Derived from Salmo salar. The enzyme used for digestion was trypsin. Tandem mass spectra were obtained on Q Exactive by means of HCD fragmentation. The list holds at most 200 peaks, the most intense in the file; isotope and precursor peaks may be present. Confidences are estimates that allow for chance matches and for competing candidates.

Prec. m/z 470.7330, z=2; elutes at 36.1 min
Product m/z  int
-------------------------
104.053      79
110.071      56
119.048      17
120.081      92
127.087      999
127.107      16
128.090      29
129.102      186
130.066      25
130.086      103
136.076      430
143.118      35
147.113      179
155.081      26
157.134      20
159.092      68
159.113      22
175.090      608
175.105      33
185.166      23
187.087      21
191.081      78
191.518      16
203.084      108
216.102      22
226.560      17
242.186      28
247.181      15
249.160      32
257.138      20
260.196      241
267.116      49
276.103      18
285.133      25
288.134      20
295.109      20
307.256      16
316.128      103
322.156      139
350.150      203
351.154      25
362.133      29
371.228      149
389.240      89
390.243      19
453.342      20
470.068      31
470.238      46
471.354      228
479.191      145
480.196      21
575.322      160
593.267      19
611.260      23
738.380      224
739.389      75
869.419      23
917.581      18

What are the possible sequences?
AMYWELK
Probability: 0.99

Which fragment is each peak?
  147.11 y1
  260.20 y2
  389.24 y3
  575.32 y4
  738.38 y5
  869.42 y6
  203.08 b2
  129.10 y1-H2O
  130.09 y1-NH3
  242.19 y2-H2O
  371.23 y3-H2O
  175.09 a2
  267.12 int. MY-CO
  288.13 int. WE-CO
  295.11 int. MY
  316.13 int. WE
  322.16 int. YW-CO
  350.15 int. YW
  479.19 int. YWE
  104.05 immonium M
  136.08 immonium Y
  159.09 immonium W
  351.15 int. YW iso1
  390.24 y3 iso1
  480.20 int. YWE iso1
  739.39 y5 iso1

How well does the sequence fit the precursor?
m/z (calc) = 470.7335; error = -1.0 ppm.